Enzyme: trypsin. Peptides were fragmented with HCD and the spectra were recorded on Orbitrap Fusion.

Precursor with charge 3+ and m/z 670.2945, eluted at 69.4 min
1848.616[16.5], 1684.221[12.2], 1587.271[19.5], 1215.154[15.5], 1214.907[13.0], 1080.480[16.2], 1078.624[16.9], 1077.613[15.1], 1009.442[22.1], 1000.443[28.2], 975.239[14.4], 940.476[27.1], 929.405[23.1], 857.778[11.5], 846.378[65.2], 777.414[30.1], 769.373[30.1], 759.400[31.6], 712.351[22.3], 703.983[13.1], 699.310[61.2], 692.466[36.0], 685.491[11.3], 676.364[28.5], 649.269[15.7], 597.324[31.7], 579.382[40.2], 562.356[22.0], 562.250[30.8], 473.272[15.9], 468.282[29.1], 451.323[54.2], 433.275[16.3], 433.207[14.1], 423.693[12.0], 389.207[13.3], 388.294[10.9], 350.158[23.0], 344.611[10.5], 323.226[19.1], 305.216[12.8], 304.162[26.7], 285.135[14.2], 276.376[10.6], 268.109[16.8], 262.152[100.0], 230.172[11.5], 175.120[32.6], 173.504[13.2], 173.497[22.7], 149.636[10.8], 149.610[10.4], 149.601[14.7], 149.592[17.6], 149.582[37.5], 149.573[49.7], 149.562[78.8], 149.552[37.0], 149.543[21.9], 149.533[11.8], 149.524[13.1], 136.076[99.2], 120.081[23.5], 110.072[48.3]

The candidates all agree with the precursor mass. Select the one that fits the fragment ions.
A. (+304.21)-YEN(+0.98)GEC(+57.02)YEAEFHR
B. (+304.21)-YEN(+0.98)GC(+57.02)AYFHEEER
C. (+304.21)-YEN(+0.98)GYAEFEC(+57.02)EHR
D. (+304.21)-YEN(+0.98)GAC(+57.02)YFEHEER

Candidate B. Matched b and y ions by option: 6 for A, 17 for B, 6 for C and 14 for D.

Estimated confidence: high
Fragment ions: imm. Y 136.076, y6 846.378, y5 699.310, imm. H 110.072, y1 175.120, b2 597.324, y4 562.250, b4 769.373, b1 468.282, b6 1000.443, y2 304.162, imm. F 120.081, b5 929.405, y5(2+) 350.158, b3 712.351, y7 1009.442, y8 1080.480, y10(2+) 649.269, y3 433.207, intact tag 305.216, y6(2+) 423.693